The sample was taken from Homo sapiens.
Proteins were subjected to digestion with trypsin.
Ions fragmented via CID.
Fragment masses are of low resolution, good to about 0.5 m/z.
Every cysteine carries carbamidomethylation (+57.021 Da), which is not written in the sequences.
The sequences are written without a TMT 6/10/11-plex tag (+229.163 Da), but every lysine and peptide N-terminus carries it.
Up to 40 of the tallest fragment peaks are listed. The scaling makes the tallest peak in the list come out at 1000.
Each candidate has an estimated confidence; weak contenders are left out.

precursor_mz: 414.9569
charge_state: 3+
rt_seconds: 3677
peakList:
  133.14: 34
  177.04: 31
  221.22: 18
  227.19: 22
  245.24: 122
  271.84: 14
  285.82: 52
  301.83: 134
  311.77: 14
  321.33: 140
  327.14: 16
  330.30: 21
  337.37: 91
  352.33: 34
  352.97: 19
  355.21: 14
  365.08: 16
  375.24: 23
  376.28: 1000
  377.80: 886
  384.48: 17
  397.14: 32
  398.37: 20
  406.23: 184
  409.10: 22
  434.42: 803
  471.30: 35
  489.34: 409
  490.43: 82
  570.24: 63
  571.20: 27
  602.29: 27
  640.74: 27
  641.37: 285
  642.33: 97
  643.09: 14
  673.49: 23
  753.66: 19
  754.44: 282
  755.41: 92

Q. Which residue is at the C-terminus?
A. K (lysine).

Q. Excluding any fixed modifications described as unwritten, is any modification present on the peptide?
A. No modification to report.

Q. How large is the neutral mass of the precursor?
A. The neutral mass is 1241.849 Da, from (m/z − 1.00728) × 3.

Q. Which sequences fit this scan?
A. QLVALLK, probability 0.95

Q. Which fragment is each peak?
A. 376.28 y1, 377.80 b5 2+, 434.42 b6 2+, 489.34 y2, 641.37 b4, 754.44 b5, 321.33 b4 2+, 301.83 y3 2+, 245.24 y2 2+, 642.33 b4 iso1, 755.41 b5 iso1, 337.37 y4 2+, 490.43 y2 iso1, 570.24 b3, 602.29 y3, 571.20 b3 iso1, 673.49 y4, 409.10 precursor-H2O 3+, 330.30 a1